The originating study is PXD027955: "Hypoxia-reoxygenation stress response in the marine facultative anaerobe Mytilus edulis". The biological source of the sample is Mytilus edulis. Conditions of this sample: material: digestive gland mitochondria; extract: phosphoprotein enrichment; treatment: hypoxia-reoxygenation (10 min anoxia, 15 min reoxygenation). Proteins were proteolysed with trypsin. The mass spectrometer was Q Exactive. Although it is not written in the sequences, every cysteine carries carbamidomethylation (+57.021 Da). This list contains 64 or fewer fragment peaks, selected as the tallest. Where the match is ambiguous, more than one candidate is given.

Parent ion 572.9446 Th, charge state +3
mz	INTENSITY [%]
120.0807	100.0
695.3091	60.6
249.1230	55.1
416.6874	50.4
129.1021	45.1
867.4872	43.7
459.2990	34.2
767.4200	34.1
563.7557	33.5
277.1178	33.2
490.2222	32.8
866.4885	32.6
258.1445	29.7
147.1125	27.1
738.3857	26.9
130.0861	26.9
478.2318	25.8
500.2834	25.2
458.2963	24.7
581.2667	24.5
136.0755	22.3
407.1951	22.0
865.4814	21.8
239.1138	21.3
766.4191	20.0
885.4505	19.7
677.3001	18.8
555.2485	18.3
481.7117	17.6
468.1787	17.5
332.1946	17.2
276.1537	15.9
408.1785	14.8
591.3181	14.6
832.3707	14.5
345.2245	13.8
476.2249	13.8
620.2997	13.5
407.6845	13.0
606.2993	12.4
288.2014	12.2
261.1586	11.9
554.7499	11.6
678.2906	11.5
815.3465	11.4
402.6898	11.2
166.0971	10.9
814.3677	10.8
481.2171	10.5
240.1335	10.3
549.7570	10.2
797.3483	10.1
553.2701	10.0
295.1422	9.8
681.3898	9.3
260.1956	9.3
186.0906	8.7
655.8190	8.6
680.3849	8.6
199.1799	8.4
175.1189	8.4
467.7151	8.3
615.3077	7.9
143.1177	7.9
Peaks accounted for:
m/z 120.0807: immonium F
m/z 695.3091: b(6)
m/z 416.6874: b(7)(2+)
m/z 129.1021: y(1)-18
m/z 563.7557: b(9)(2+)
m/z 490.2222: b(8)(2+)
m/z 258.1445: y(2)-18
m/z 147.1125: y(1)
m/z 738.3857: y(6)
m/z 130.0861: y(1)-17
m/z 478.2318: y(4)
m/z 581.2667: b(5)
m/z 407.1951: y(3)
m/z 239.1138: b(2)
m/z 885.4505: y(7)
m/z 677.3001: b(6)-18
m/z 555.2485: b(9)-17(2+)
m/z 481.7117: b(8)-17(2+)
m/z 468.1787: b(4)
m/z 332.1946: internal FIA
m/z 276.1537: y(2)
m/z 408.1785: b(7)-17(2+)
m/z 591.3181: y(5)
m/z 832.3707: b(7)
m/z 620.2997: b(10)(2+)
m/z 407.6845: b(7)-18(2+)
m/z 261.1586: internal FI
m/z 554.7499: b(9)-18(2+)
m/z 678.2906: b(6)-17
m/z 815.3465: b(7)-17
m/z 481.2171: b(8)-18(2+)
m/z 553.2701: a(5)
m/z 295.1422: internal FF
m/z 655.8190: b(11)(2+)
Call: HTDNINHFFIAMEK
Chance of being right: 99%
Mods: none; Formula: C77H113N21O22S; Monoisotopic mass: 1715.8090 Da; Matched intensity: 60%; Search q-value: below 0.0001; Observed mass: 1715.812 Da; Residues whose order the peaks leave open: H1-T2, D3-N4